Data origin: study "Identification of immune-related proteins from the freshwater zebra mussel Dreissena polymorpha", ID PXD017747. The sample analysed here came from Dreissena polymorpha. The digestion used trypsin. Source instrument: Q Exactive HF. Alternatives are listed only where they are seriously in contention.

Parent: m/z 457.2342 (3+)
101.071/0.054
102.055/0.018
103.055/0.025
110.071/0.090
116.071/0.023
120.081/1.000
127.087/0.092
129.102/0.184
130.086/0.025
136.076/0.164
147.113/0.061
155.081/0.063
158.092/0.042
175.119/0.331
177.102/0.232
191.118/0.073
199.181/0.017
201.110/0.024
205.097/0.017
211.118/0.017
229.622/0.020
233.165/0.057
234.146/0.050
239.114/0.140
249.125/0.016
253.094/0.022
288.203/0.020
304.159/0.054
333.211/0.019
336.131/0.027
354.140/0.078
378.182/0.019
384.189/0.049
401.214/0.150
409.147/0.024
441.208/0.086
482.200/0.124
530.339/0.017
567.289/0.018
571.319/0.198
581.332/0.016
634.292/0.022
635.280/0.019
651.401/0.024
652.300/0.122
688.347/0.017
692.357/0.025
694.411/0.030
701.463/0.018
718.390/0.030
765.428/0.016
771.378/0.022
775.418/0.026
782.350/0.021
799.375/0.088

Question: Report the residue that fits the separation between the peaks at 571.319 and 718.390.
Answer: Gap: 147.071 | Match: phenylalanine (F) | Residue mass: 147.068

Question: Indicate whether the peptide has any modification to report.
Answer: No, there is none to report.

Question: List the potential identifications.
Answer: THDQLGFIGPER
Match probability: 0.99

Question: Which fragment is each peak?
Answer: {"101.071": "imm. Q", "102.055": "imm. E", "110.071": "imm. H", "120.081": "imm. F", "127.087": "internal GP-CO", "155.081": "internal GP", "158.092": "y1-NH3", "175.119": "y1", "177.102": "internal GF-CO", "201.110": "y3++", "205.097": "internal GF", "211.118": "a2", "229.622": "y4++", "239.114": "b2", "253.094": "internal HD", "304.159": "y2", "336.131": "b3-H2O", "354.140": "b3", "384.189": "y3-NH3", "401.214": "y3", "441.208": "y4-NH3", "482.200": "b4", "571.319": "y5", "634.292": "b6-H2O", "635.280": "b6-NH3", "652.300": "b6", "718.390": "y6", "771.378": "a7", "775.418": "y7", "782.350": "b7-NH3", "799.375": "b7"}

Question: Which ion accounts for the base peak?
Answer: m/z 120.081 is imm. F: the immonium ion of phenylalanine.

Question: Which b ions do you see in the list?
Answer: b2, b3, b4, b6 and b7.